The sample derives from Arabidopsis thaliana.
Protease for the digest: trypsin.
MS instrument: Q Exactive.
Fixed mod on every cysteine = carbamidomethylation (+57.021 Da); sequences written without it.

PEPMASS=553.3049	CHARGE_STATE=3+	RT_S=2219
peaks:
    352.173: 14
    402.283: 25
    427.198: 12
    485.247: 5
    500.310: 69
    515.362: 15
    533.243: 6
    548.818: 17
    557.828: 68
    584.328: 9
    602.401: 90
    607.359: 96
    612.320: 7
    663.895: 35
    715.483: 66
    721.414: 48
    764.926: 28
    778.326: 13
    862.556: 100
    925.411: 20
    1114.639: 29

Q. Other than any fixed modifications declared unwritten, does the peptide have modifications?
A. None.

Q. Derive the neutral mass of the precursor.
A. Applying (m/z − 1.00728) × 3 yields 1656.893 Da.

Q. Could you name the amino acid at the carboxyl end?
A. R (arginine).

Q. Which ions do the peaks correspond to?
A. y3 (402.283); y8^2 (500.310); y4 (515.362); y9-H2O^2 (548.818); y9^2 (557.828); y5 (602.401); y10^2 (607.359); y11^2 (663.895); y6 (715.483); y12^2 (721.414); y13^2 (764.926); y7 (862.556); b8-H2O (925.411); y9 (1114.639)

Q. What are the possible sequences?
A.
#1 ESDLVDHFISLVKR, 99%